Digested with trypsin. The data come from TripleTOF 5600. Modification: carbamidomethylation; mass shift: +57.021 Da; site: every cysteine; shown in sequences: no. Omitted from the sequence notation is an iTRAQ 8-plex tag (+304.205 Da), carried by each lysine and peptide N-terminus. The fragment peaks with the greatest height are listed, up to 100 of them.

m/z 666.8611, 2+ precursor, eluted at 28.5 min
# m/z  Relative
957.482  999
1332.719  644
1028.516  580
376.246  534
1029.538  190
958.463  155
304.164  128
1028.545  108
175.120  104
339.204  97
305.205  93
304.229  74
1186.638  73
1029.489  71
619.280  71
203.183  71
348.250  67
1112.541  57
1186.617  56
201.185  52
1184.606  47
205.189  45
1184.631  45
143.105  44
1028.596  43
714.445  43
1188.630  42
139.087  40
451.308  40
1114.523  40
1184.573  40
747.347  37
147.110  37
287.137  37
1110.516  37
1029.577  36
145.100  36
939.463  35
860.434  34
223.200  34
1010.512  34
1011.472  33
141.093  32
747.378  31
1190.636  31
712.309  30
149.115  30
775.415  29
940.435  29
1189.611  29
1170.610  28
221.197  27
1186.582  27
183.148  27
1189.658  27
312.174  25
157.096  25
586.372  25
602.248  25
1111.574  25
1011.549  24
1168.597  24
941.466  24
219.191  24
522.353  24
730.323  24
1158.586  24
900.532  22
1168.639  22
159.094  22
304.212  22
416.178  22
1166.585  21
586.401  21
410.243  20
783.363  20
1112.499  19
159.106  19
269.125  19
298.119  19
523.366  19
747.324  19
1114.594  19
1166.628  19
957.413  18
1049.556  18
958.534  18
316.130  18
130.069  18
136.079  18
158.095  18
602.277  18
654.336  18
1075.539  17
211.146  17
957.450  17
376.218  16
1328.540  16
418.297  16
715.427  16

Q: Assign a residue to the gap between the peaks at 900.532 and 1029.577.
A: Gap 129.045: glutamate (E), residue mass 129.043.

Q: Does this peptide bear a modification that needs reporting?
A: None to report.

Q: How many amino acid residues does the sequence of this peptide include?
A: Length: 8 residues.

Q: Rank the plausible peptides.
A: APIQWEER
Match confidence: 0.99

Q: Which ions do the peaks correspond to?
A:
  158.095 y1-NH3
  159.094 imm W
  175.120 y1
  287.137 y2-NH3
  304.164 y2
  339.204 internal PIQ
  376.246 b1
  416.178 y3-NH3
  619.280 y4
  714.445 b4
  730.323 y5-NH3
  747.347 y5
  860.434 y6
  900.532 b5
  939.463 y7-H2O
  957.482 y7
  1011.549 b6-H2O
  1029.577 b6